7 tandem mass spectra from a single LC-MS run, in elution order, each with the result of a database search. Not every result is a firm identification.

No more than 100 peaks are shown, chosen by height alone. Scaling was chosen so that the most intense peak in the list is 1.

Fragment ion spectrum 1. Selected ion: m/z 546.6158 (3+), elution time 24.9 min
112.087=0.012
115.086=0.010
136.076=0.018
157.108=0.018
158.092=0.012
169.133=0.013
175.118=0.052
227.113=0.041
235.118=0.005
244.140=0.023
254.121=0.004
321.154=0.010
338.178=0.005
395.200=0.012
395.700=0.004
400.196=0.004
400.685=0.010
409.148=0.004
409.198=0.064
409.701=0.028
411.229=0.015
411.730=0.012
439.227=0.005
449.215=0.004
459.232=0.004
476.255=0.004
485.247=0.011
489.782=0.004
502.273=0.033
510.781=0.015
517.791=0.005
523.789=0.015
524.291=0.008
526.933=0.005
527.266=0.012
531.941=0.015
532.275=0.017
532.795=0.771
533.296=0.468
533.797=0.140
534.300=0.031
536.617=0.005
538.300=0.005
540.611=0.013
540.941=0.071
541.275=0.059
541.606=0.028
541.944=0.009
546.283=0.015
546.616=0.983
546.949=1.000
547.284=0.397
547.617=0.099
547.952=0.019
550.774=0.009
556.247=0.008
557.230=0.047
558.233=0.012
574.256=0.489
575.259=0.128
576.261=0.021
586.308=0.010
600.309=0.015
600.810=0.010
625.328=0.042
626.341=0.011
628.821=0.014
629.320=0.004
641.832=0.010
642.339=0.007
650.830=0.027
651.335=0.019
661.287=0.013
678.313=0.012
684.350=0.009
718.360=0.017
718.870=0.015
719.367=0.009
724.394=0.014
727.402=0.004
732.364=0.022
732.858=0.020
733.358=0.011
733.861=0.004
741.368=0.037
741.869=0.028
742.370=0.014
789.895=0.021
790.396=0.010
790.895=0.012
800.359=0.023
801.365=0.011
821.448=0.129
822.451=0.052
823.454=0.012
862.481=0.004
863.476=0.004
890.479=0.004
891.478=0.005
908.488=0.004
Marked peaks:
* 175.118 = y1 +R
* 338.178 = y2 +Y
* 439.227 = y3 +T
* 538.300 = y4 +V
* 625.328 = y5 +S
* 724.394 = y6 +V
* 821.448 = y7 +P
* 411.229 = y7 2+
* 532.795 = y9 2+ +SR
* 684.350 = y12 2+ +STD
* 741.368 = y13 2+ +N
* 459.232 = b4
* 574.256 = b5 +D
* 661.287 = b6 +S
* 409.198 = b7 2+ +R
* 550.774 = b10 2+ +PVS
* 600.309 = b11 2+ +V
* 650.830 = b12 2+ +T
* 732.364 = b13 2+ +Y
* 157.108 = y1-H2O
* 158.092 = y1-NH3
* 321.154 = y2-NH3
* 523.789 = y9-H2O 2+
* 254.121 = b2-NH3
* 556.247 = b5-H2O
* 557.230 = b5-NH3
* 800.359 = b7-NH3
* 400.196 = b7-H2O 2+
* 400.685 = b7-NH3 2+
* 449.215 = b8-NH3 2+
* 641.832 = b12-H2O 2+
* 540.611 = precursor-H2O 3+
* 540.941 = precursor-NH3 3+
* 546.616 = precursor 3+
* 244.140 = int. SR
* 112.087 = immonium R-NH3
* 136.076 = immonium Y
* 409.701 = b7 2+ M+1
* 411.730 = y7 2+ M+1
* 524.291 = y9-H2O 2+ M+1
* 533.296 = y9 2+ M+1
* 533.797 = y9 2+ M+2
* 534.300 = y9 2+ M+3
* 541.275 = precursor-NH3 3+ M+1
* 541.606 = precursor-NH3 3+ M+2
* 541.944 = precursor-NH3 3+ M+3
* 546.949 = precursor 3+ M+1
* 547.284 = precursor 3+ M+2
* 547.617 = precursor 3+ M+3
* 558.233 = b5-NH3 M+1
* 575.259 = b5 M+1
* 576.261 = b5 M+2
* 600.810 = b11 2+ M+1
* 642.339 = b12-H2O 2+ M+1
* 651.335 = b12 2+ M+1
* 741.869 = y13 2+ M+1
* 742.370 = y13 2+ M+2
* 801.365 = b7-NH3 M+1
* 822.451 = y7 M+1
* 823.454 = y7 M+2
Putative peptide: RNSTDSRPVSVTYR (99%)
Formula: C67H112N24O24
Monoisotopic mass: 1636.8281 Da

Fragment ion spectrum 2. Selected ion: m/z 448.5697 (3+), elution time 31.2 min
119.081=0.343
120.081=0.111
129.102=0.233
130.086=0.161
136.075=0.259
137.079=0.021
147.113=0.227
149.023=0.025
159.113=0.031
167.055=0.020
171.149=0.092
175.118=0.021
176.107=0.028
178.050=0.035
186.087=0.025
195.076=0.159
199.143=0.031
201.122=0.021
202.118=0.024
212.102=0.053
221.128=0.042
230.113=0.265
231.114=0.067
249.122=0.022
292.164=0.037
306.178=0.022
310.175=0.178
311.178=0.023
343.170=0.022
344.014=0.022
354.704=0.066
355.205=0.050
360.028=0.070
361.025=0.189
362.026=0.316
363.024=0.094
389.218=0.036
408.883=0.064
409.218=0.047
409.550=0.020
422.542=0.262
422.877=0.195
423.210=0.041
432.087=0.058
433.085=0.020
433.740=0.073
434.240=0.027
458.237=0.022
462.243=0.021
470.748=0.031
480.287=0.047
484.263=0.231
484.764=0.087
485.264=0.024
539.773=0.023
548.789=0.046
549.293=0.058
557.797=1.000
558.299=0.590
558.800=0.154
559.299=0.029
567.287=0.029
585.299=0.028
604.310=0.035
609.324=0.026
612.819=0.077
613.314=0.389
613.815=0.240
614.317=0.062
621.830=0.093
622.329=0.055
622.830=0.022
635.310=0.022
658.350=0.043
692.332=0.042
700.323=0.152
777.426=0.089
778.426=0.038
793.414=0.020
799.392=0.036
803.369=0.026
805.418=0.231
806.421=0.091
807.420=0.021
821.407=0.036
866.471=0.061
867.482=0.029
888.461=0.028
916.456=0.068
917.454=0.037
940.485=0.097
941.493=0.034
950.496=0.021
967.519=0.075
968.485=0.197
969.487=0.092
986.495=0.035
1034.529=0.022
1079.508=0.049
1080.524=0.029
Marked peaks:
* 147.113 = y1 +K
* 310.175 = y2 +Y
* 609.324 = y5 +EGL
* 866.471 = y7 +TR
* 433.740 = y7 2+
* 967.519 = y8 +T
* 484.263 = y8 2+
* 557.797 = y9 2+ +F
* 621.830 = y10 2+ +Q
* 230.113 = b2 +TQ
* 1034.529 = b9
* 129.102 = y1-H2O
* 130.086 = y1-NH3
* 292.164 = y2-H2O
* 950.496 = y8-NH3
* 548.789 = y9-H2O 2+
* 612.819 = y10-H2O 2+
* 613.314 = y10-NH3 2+
* 212.102 = b2-H2O
* 202.118 = a2
* 221.128 = int. FT-CO
* 231.114 = int. FT-H2O
* 249.122 = int. FT
* 343.170 = int. REG
* 120.081 = immonium F
* 136.075 = immonium Y
* 137.079 = immonium Y M+1
* 311.178 = y2 M+1
* 434.240 = y7 2+ M+1
* 484.764 = y8 2+ M+1
* 485.264 = y8 2+ M+2
* 549.293 = y9-H2O 2+ M+1
* 558.299 = y9 2+ M+1
* 558.800 = y9 2+ M+2
* 559.299 = y9 2+ M+3
* 613.815 = y10-NH3 2+ M+1
* 614.317 = y10-NH3 2+ M+2
* 622.329 = y10 2+ M+1
* 622.830 = y10 2+ M+2
* 867.482 = y7 M+1
Putative peptide: TQFTTREGLYK (99%)
Formula: C60H94N16O19
Monoisotopic mass: 1342.6881 Da

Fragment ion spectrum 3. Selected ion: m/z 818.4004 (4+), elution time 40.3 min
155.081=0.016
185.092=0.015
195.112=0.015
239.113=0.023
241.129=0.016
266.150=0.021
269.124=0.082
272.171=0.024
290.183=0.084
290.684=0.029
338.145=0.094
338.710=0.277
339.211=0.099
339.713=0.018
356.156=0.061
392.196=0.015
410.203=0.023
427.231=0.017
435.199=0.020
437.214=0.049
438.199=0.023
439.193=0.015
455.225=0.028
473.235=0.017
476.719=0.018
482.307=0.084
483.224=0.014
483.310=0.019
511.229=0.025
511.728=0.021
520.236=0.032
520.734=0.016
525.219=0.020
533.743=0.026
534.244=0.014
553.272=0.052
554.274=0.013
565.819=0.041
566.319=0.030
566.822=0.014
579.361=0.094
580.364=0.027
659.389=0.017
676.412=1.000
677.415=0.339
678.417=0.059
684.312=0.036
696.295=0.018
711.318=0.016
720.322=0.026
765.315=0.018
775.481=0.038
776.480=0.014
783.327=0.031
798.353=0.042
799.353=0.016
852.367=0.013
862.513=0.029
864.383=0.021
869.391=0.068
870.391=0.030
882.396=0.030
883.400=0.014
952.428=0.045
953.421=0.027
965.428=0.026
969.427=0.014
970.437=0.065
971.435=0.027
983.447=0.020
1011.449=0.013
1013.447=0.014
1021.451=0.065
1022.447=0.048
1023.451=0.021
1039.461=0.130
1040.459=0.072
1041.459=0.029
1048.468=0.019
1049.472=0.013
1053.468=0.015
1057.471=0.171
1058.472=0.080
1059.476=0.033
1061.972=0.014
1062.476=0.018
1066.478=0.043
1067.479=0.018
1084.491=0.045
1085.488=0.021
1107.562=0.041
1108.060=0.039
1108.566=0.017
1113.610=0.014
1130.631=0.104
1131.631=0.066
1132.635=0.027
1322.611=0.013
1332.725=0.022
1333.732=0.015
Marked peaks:
* 272.171 = y2 +PR
* 482.307 = y4 +PL
* 579.361 = y5 +P
* 290.183 = y5 2+
* 676.412 = y6 +P
* 338.710 = y6 2+
* 775.481 = y7 +V
* 862.513 = y8 +S
* 1130.631 = y11 +PGN
* 565.819 = y11 2+
* 1332.725 = y13 +TT
* 1107.562 = y23 2+
* 239.113 = b2 +TH
* 553.272 = b5 +TNV
* 684.312 = b6 +M
* 798.353 = b7 +N
* 869.391 = b8 +A
* 435.199 = b8 2+
* 970.437 = b9 +T
* 1057.471 = b10 +S
* 1322.611 = b13 +PPA
* 659.389 = y6-NH3
* 1113.610 = y11-NH3
* 852.367 = b8-NH3
* 952.428 = b9-H2O
* 476.719 = b9-H2O 2+
* 1039.461 = b10-H2O
* 520.236 = b10-H2O 2+
* 1011.449 = b21-H2O 2+
* 1061.972 = b22-H2O 2+
* 155.081 = int. PG
* 185.092 = int. SP
* 195.112 = int. PP
* 266.150 = int. PPA
* 269.124 = int. PGN
* 356.156 = int. PGNS
* 410.203 = int. PPAGS
* 455.225 = int. PGNSV
* 290.684 = y5 2+ M+1
* 339.211 = y6 2+ M+1
* 339.713 = y6 2+ M+2
* 483.310 = y4 M+1
* 520.734 = b10-H2O 2+ M+1
* 554.274 = b5 M+1
* 566.319 = y11 2+ M+1
* 566.822 = y11 2+ M+2
* 580.364 = y5 M+1
* 677.415 = y6 M+1
* 678.417 = y6 M+2
* 776.480 = y7 M+1
* 799.353 = b7 M+1
* 870.391 = b8 M+1
* 971.435 = b9 M+1
* 1040.459 = b10-H2O M+1
* 1041.459 = b10-H2O M+2
* 1058.472 = b10 M+1
* 1059.476 = b10 M+2
* 1062.476 = b22-H2O 2+ M+1
* 1108.060 = y23 2+ M+1
* 1108.566 = y23 2+ M+2
* 1131.631 = y11 M+1
* 1132.635 = y11 M+2
* 1333.732 = y13 M+1
Putative peptide: THTNVMNATSPPAGSN[+0.9840]GNSVTTPGNSVPPPLPR (80%); else THTNVMNATSPPAGSNGN[+0.9840]SVTTPGNSVPPPLPR (15%)

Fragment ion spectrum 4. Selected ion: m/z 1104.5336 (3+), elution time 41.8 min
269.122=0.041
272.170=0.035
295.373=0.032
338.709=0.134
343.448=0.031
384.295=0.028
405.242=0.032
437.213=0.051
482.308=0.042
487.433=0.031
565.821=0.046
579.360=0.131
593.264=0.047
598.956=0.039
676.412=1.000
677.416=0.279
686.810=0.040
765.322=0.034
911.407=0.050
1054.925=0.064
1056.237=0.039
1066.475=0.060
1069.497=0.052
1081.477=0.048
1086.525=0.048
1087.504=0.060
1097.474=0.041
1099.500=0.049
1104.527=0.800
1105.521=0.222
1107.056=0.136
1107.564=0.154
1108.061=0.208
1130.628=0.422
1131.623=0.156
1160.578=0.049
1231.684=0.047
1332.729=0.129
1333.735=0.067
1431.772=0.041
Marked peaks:
* 272.170 = y2 +PR
* 482.308 = y4 +PL
* 579.360 = y5 +P
* 676.412 = y6 +P
* 338.709 = y6 2+
* 1130.628 = y11
* 565.821 = y11 2+
* 1231.684 = y12 +T
* 1332.729 = y13 +T
* 1431.772 = y14 +V
* 1107.056 = y23 2+
* 911.407 = b8
* 1099.500 = b10 +TS
* 1081.477 = b10-H2O
* 269.122 = int. PGN
* 677.416 = y6 M+1
* 1107.564 = y23 2+ M+1
* 1108.061 = y23 2+ M+2
* 1131.623 = y11 M+1
* 1333.735 = y13 M+1
Putative peptide: [+42.0106]-THTNVMNATSPPAGSNGNSVTTPGNSVPPPLPR (90%)
Formula: C139H223N43O49S
Monoisotopic mass: 3310.6001 Da

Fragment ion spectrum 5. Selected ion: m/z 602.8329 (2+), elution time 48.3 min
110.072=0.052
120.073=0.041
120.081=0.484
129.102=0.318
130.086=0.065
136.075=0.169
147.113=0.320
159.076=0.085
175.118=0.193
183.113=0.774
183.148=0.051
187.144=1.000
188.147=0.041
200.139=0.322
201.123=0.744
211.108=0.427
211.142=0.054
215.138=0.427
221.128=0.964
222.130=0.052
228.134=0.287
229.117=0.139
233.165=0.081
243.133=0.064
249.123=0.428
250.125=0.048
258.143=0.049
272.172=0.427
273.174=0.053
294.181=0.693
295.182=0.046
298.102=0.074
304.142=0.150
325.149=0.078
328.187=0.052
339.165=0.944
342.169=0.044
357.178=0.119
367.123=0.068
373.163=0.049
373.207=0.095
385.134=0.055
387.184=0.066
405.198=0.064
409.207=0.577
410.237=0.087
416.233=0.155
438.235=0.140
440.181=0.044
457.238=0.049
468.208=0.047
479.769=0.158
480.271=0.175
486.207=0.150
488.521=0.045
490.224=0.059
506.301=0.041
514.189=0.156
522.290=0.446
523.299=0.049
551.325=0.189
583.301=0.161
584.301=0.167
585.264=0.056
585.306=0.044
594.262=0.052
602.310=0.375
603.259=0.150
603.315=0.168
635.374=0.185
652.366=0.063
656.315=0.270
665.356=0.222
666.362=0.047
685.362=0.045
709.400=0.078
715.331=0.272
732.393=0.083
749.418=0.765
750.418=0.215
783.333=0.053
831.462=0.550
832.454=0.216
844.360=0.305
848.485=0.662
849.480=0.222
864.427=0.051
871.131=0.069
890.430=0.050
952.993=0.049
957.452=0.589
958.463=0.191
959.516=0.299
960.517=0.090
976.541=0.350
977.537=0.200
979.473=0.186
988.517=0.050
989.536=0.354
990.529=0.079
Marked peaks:
* 147.113 = y1 +K
* 294.181 = y2 +F
* 409.207 = y3 +D
* 522.290 = y4 +I
* 635.374 = y5 +L
* 749.418 = y6 +N
* 848.485 = y7 +V
* 976.541 = y8 +Q
* 229.117 = b2 +EV
* 357.178 = b3 +Q
* 129.102 = y1-H2O
* 130.086 = y1-NH3
* 732.393 = y6-NH3
* 831.462 = y7-NH3
* 416.233 = y7-NH3 2+
* 959.516 = y8-NH3
* 479.769 = y8-H2O 2+
* 211.108 = b2-H2O
* 339.165 = b3-H2O
* 438.235 = b4-H2O
* 665.356 = b6-H2O
* 201.123 = a2
* 200.139 = int. VQ-CO
* 228.134 = int. VQ
* 120.081 = immonium F
* 295.182 = y2 M+1
* 480.271 = y8-H2O 2+ M+1
* 666.362 = b6-H2O M+1
* 750.418 = y6 M+1
* 960.517 = y8-NH3 M+1
* 977.537 = y8 M+1
Putative peptide: EVQVNLIDFK (99%)
Formula: C55H89N13O17
Monoisotopic mass: 1203.6499 Da

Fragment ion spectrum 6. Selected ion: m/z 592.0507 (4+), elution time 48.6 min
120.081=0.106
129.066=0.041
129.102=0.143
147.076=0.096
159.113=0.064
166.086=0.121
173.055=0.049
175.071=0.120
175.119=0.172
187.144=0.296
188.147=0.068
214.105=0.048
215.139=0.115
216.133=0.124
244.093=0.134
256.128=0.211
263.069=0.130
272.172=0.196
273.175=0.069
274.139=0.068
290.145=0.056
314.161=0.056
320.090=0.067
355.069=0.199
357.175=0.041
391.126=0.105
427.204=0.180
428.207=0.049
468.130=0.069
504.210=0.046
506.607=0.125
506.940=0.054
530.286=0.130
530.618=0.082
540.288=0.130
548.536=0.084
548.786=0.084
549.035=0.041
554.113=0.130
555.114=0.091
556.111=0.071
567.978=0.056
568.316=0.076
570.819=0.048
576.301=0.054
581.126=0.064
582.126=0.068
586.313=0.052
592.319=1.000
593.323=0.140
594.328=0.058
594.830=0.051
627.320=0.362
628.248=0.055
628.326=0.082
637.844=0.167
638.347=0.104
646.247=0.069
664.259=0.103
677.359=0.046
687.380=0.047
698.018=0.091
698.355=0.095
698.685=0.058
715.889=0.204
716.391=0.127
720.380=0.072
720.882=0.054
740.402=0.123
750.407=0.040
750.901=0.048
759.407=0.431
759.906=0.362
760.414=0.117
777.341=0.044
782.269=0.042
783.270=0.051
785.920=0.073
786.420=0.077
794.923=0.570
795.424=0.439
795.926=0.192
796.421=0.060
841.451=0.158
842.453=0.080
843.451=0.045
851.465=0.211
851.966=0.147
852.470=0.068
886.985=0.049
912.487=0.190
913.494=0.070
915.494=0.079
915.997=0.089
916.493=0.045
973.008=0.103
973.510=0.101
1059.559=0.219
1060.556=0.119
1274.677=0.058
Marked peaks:
* 175.119 = y1 +R
* 290.145 = y2 +D
* 427.204 = y3 +H
* 214.105 = y3 2+
* 540.288 = y4 +L
* 627.320 = y5 +S
* 314.161 = y5 2+
* 740.402 = y6 +L
* 841.451 = y7 +T
* 912.487 = y8 +A
* 1059.559 = y9 +F
* 530.286 = y9 2+
* 1274.677 = y11 +SK
* 637.844 = y11 2+
* 687.380 = y12 2+ +V
* 715.889 = y13 2+ +G
* 759.407 = y14 2+ +S
* 506.607 = y14 3+
* 794.923 = y15 2+ +A
* 851.465 = y16 2+ +I
* 567.978 = y16 3+
* 886.985 = y17 2+ +A
* 915.494 = y18 2+ +G
* 973.008 = y19 2+ +D
* 698.018 = y20 3+ +M[+15.9949]
* 548.536 = y21 4+ +V
* 175.071 = b2 +SS
* 274.139 = b3 +V
* 664.259 = b7
* 777.341 = b8 +I
* 750.407 = y14-H2O 2+
* 785.920 = y15-H2O 2+
* 256.128 = b3-H2O
* 357.175 = b4-CH4SO
* 646.247 = b7-H2O
* 147.076 = a2
* 129.066 = int. GA
* 173.055 = int. DG
* 187.144 = int. TL-CO
* 215.139 = int. TL
* 216.133 = int. SK
* 244.093 = int. DGA
* 263.069 = int. M[+15.9949]D
* 320.090 = int. M[+15.9949]DG
* 391.126 = int. M[+15.9949]DGA
* 120.081 = immonium F
* 188.147 = int. TL-CO M+1
* 428.207 = y3 M+1
* 506.940 = y14 3+ M+1
* 548.786 = y21 4+ M+1
* 549.035 = y21 4+ M+2
* 568.316 = y16 3+ M+1
* 628.326 = y5 M+1
* 638.347 = y11 2+ M+1
* 698.355 = y20 3+ M+1
* 698.685 = y20 3+ M+2
* 716.391 = y13 2+ M+1
* 759.906 = y14 2+ M+1
* 760.414 = y14 2+ M+2
* 786.420 = y15-H2O 2+ M+1
* 795.424 = y15 2+ M+1
* 795.926 = y15 2+ M+2
* 796.421 = y15 2+ M+3
* 842.453 = y7 M+1
* 843.451 = y7 M+2
* 851.966 = y16 2+ M+1
* 852.470 = y16 2+ M+2
* 913.494 = y8 M+1
* 915.997 = y18 2+ M+1
* 916.493 = y18 2+ M+2
* 973.510 = y19 2+ M+1
* 1060.556 = y9 M+1
Putative peptide: SSVM[+15.9949]DGAIASGVSKFATLSLHDR (99%)
Formula: C100H165N29O35S
Monoisotopic mass: 2364.1744 Da

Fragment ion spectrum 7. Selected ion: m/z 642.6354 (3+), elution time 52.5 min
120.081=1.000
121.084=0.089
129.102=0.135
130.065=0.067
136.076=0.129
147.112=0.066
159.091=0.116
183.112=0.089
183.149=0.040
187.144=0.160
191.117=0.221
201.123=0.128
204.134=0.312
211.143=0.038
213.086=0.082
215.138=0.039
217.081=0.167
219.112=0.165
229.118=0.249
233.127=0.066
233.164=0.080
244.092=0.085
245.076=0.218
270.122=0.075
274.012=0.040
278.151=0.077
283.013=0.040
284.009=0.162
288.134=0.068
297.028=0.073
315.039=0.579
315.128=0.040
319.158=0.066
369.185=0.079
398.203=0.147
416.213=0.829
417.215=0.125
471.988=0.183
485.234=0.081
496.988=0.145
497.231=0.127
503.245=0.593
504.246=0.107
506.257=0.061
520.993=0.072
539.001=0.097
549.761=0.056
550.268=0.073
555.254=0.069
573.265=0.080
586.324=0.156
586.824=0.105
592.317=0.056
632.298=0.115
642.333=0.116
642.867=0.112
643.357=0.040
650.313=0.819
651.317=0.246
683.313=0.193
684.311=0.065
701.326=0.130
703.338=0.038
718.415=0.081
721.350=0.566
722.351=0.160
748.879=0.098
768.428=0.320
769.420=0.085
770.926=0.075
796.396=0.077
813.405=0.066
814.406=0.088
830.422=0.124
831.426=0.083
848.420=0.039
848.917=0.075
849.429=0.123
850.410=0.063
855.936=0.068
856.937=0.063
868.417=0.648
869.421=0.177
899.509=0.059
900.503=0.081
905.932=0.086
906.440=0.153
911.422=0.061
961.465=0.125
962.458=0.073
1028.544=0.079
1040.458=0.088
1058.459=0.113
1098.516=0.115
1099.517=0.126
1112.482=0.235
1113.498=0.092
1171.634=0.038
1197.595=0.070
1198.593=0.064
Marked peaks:
* 147.112 = y1 +K
* 204.134 = y2 +G
* 319.158 = y3 +D
* 416.213 = y4 +P
* 503.245 = y5 +S
* 650.313 = y6 +F
* 721.350 = y7 +A
* 868.417 = y8 +F
* 1112.482 = y10 +N[+0.9840]E
* 288.134 = b2 +WT
* 573.265 = b5 +VGE
* 701.326 = b7 +GA
* 814.406 = b8 +L
* 129.102 = y1-H2O
* 398.203 = y4-H2O
* 485.234 = y5-H2O
* 632.298 = y6-H2O
* 703.338 = y7-H2O
* 850.410 = y8-H2O
* 270.122 = b2-H2O
* 555.254 = b5-H2O
* 683.313 = b7-H2O
* 796.396 = b8-H2O
* 911.422 = b9-H2O
* 1040.458 = b10-H2O
* 183.112 = int. TV-H2O
* 191.117 = int. FA-CO
* 201.123 = int. TV
* 213.086 = int. PD
* 217.081 = int. N[+0.9840]E-CO
* 219.112 = int. FA
* 229.118 = int. LN[+0.9840]
* 244.092 = int. GEG
* 245.076 = int. N[+0.9840]E
* 315.128 = int. GEGA
* 120.081 = immonium F
* 159.091 = immonium W
* 121.084 = immonium F M+1
* 417.215 = y4 M+1
* 504.246 = y5 M+1
* 651.317 = y6 M+1
* 684.311 = b7-H2O M+1
* 722.351 = y7 M+1
* 869.421 = y8 M+1
Putative peptide: WTVGEGALN[+0.9840]EFAFSPDGK (98%)
Formula: C88H124N20O29
Monoisotopic mass: 1924.8843 Da

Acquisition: Material from Homo sapiens was analysed. Cleavage enzyme: trypsin. The fragmentation method was HCD.